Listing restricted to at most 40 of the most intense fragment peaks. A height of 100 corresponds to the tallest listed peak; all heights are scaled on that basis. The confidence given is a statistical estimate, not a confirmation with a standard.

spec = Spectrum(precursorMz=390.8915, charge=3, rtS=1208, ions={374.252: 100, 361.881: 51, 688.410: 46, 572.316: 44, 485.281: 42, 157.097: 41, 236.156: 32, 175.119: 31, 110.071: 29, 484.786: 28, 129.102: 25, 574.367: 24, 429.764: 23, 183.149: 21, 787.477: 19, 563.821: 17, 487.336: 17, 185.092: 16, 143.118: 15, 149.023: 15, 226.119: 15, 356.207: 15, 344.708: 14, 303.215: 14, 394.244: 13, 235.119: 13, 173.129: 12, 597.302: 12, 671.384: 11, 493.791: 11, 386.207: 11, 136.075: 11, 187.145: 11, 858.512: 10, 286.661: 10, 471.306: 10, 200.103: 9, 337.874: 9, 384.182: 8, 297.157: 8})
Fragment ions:
175.119: y1
303.215: y2
374.252: y3
487.336: y4
574.367: y5
688.410: y6
344.708: y6++
787.477: y7
394.244: y7++
858.512: y8
429.764: y8++
493.791: y9++
361.881: y10+++
185.092: b2
597.302: b6
671.384: y6-NH3
484.786: y9-H2O++
485.281: y9-NH3++
157.097: a2
200.103: int(QA)
226.119: int(PQ)
297.157: int(PQA)
386.207: int(NSIA)
Sequence: SPQAVNSIAKR
ID confidence: high, 99%
Modifications: none
Calculated mass: 1169.6517 Da
Error: +0.9 ppm
Matched intensity: 66%
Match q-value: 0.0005
Protein: Sorcin (SRI, P30626)
Protein's organism: Homo sapiens
Measured neutral mass: 1169.653 Da

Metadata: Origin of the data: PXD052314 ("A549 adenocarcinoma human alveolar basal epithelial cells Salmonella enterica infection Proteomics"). The study's record names Escherichia coli and Homo sapiens. Sample details: strain: A549; material: cells. Was there a digestion step? No, the peptides were measured without protease treatment. These are HCD spectra acquired on Orbitrap Exploris 480.